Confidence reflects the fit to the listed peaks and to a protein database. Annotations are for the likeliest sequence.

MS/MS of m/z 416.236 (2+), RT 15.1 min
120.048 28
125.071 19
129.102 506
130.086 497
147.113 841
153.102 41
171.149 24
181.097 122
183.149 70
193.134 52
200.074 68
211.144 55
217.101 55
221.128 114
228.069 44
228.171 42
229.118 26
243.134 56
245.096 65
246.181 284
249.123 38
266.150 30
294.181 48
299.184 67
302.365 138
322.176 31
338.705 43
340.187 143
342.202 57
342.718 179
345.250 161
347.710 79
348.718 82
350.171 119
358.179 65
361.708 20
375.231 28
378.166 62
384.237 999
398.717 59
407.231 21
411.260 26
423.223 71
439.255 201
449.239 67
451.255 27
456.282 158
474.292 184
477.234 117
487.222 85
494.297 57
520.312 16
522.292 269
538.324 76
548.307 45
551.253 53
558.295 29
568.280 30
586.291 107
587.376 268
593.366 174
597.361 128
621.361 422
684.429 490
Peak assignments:
y1	147.113
y2	246.181
y3	345.250
y4	474.292
y5	587.376
y6	684.429
y6^2	342.718
b2	245.096
b3	358.179
b4	487.222
b5	586.291
y1-H2O	129.102
y1-NH3	130.086
y2-H2O	228.171
y4-H2O	456.282
b2-CH4SO	181.097
b3-CH4SO	294.181
b4-CH4SO	423.223
b5-CH4SO	522.292
b5-H2O	568.280
b6-CH4SO	621.361
a1	120.048
a2	217.101
a5	558.295
prec-CH4SO^2	384.237
prec-H2O^2	407.231
internal PI-CO	183.149
internal PI	211.144
internal EV	229.118
internal IE	243.134
internal PIE-H2O	322.176
internal PIE	340.187
internal IEV	342.202
internal PIEV	439.255
internal PIEVV	538.324
Possible peptides:
- M[+15.9949]PIEVVK [99%]
PTMs: oxidation on M1 | Monoisotopic mass: 830.4572 Da | Intensity explained: 79% | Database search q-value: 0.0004 | Neutral mass: 830.457 Da

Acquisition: In terms of species, the sample is from Legionella pneumophila. The proteins had been digested by trypsin. Acquisition details: instrument Q Exactive, fragmentation HCD.